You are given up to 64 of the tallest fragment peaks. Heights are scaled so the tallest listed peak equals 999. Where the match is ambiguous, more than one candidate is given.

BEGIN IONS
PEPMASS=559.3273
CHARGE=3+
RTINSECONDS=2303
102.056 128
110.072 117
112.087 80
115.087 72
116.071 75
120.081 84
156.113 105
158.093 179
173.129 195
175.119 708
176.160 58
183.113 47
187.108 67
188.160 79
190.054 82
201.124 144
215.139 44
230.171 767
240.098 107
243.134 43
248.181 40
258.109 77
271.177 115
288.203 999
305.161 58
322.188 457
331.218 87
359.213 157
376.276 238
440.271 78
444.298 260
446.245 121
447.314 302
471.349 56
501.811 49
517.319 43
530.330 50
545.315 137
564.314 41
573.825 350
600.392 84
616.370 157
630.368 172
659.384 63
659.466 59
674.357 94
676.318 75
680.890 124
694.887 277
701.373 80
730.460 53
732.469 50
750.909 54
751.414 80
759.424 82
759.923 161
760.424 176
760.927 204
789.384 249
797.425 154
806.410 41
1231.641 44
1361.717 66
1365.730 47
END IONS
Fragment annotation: {"102.056": "imm. E", "112.087": "imm. R-NH3", "158.093": "y1-NH3", "175.119": "y1", "187.108": "internal SV", "215.139": "internal LE-CO", "230.171": "intact tag", "243.134": "internal LE", "271.177": "y2-NH3", "288.203": "y2", "331.218": "a1", "359.213": "b1", "444.298": "y5^2", "446.245": "b2", "471.349": "internal K(tmt)L", "501.811": "y6^2", "517.319": "a3", "530.330": "y4", "545.315": "b3", "573.825": "b6^2", "600.392": "internal K(tmt)LE", "630.368": "b7^2", "659.384": "y9^2", "674.357": "b4", "694.887": "b8^2", "789.384": "b5"}
Candidates:
- (tmt)-ESVEDK(tmt)LELR 0.99
Monoisotopic mass: 1674.9558 Da; Cleavages seen: 9 of 9; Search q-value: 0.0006; Protein match: THO complex subunit 7 homolog (Thoc7, Q7TMY4); Location: 154-163; Measured neutral mass: 1674.960 Da; Order taken from the database: none

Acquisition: organism=Mus musculus. The sample: strain: C57BL/6 background; material: tibialis anterior muscle; health: mixed: healthy and Duchenne muscular dystrophy models; time: 80 weeks of age; multiplexed genotypes: wild type, mdx, mdx52 (3 mice each); fraction: IEF fraction 40. Protease: trypsin. For these measurements the instrument was Q Exactive and fragmentation was done by HCD.